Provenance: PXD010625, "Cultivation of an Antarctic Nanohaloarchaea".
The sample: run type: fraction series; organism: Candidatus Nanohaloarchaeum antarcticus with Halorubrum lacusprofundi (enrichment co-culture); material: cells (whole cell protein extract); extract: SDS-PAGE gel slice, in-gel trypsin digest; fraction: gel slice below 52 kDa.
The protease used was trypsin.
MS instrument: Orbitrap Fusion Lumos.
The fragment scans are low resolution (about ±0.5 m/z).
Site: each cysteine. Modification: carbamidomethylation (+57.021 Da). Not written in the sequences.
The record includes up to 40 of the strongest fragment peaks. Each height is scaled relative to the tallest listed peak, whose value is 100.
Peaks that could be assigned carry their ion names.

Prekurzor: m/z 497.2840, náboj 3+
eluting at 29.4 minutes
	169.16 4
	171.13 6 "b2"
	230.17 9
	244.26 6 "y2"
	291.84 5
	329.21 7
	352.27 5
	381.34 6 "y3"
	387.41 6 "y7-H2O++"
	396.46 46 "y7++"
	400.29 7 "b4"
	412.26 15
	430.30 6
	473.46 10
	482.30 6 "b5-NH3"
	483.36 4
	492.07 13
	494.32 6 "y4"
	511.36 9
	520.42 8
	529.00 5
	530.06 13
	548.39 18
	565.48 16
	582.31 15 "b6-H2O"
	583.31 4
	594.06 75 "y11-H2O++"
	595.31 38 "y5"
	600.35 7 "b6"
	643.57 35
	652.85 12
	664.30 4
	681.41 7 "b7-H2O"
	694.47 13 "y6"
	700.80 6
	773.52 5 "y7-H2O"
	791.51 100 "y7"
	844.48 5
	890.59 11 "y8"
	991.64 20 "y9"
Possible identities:
  AVDNVTVPVTLHPK (firm)
Molecular formula: C67H112N18O20; Mass error: +0.1 ppm; Matched intensity: 64%; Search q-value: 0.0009; Residues the ladder does not order: A1-V2, D3-N4, P13-K14